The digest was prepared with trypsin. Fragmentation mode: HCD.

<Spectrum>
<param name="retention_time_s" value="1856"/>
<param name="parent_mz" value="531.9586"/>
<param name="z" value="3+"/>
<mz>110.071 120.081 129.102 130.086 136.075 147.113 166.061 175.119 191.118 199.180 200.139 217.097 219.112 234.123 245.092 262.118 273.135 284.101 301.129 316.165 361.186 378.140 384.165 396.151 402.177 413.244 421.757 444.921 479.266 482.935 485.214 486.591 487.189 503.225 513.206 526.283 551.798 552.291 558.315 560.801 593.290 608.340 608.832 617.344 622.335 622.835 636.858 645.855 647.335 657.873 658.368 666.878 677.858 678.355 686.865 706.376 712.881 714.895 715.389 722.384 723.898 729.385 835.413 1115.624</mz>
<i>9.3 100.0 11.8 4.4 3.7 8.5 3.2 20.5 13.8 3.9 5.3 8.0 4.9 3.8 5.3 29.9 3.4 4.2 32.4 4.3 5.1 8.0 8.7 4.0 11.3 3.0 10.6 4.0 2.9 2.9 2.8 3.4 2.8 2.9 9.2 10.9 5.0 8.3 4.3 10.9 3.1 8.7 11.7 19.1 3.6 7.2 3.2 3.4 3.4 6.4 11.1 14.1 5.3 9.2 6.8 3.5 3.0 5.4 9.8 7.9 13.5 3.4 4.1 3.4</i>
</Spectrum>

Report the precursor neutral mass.
1592.854 Da. Working: subtract the proton mass 1.00728 from the m/z, then multiply by 3.

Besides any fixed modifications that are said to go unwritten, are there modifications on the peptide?
No, there is none to report.

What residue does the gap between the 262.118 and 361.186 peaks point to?
Delta = 99.068; match: valine (V) (residue mass 99.068).

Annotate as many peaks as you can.
120.081 [imm. F] | 262.118 [b2] | 175.119 [y1] | 617.344 [y10(2+)] | 666.878 [y11(2+)] | 723.898 [y12(2+)] | 608.832 [y10-17(2+)] | 658.368 [y11-17(2+)] | 526.283 [prec-17(3+)] | 560.801 [y9(2+)] | 421.757 [y7(2+)] | 715.389 [y12-17(2+)] | 608.340 [y10-18(2+)] | 552.291 [y9-17(2+)] | 657.873 [y11-18(2+)] | 714.895 [y12-18(2+)] | 245.092 [b2-17] | 361.186 [b3] | 551.798 [y9-18(2+)] | 444.921 [y11(3+)] | 234.123 [a2] | 136.075 [imm. Y] | 413.244 [y7-17(2+)] | 482.935 [y12(3+)] | 479.266 [y8(2+)]

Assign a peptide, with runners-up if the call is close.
{"FNVLYDRQGIGRR": "firm"}